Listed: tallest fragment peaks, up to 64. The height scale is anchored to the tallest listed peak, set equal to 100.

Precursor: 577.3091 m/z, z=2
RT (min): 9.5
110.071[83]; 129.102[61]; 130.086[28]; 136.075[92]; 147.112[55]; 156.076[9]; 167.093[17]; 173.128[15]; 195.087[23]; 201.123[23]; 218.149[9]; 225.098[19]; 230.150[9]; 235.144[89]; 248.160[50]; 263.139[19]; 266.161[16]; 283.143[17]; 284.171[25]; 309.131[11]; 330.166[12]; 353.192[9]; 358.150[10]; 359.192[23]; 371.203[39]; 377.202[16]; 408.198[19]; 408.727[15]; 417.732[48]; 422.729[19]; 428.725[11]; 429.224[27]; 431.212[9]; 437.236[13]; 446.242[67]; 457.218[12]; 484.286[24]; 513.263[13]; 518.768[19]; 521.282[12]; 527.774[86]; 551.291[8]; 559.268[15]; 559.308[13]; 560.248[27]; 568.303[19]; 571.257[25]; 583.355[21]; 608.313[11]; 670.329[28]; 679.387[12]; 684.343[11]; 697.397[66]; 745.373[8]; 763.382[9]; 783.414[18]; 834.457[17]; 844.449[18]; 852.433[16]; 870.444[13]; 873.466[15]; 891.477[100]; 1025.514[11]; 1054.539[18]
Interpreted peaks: 147.112 = y(1) +K, 284.171 = y(2) +H, 371.203 = y(3) +S, 484.286 = y(4) +I, 583.355 = y(5) +V, 697.397 = y(6) +N, 834.457 = y(7) +H, 417.732 = y(7)++, 891.477 = y(8) +G, 446.242 = y(8)++, 1054.539 = y(9) +Y, 527.774 = y(9)++, 263.139 = b(2) +VY, 457.218 = b(4) +GH, 571.257 = b(5) +N, 670.329 = b(6) +V, 783.414 = b(7) +I, 870.444 = b(8) +S, 129.102 = y(1)-H2O, 130.086 = y(1)-NH3, 266.161 = y(2)-H2O, 353.192 = y(3)-H2O, 679.387 = y(6)-H2O, 408.727 = y(7)-H2O++, 873.466 = y(8)-H2O, 437.236 = y(8)-H2O++, 518.768 = y(9)-H2O++, 852.433 = b(8)-H2O, 235.144 = a(2), 429.224 = a(4), 568.303 = parent-H2O++, 167.093 = int. GH-CO, 173.128 = int. IS-CO, 195.087 = int. GH, 201.123 = int. IS, 225.098 = int. SH, 309.131 = int. GHN, 358.150 = int. YGH, 408.198 = int. GHNV, 110.071 = imm. H, 136.075 = imm. Y
Possible identities:
1. VYGHNVISHK - very strong
Elemental formula: C52H80N16O14
Monoisotopic mass: 1152.6040 Da
Explained intensity: 80%
Protein: Kelch-like protein 41 (KLHL41, O60662)
Measured neutral mass: 1152.604 Da

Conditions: organism=Homo sapiens. Conditions of this sample: material: right atrium biopsy; clinical group: mitral valve regurgitation; fraction: 3. Protease for the digest: trypsin. Fragmentation by HCD; spectra measured on Q Exactive.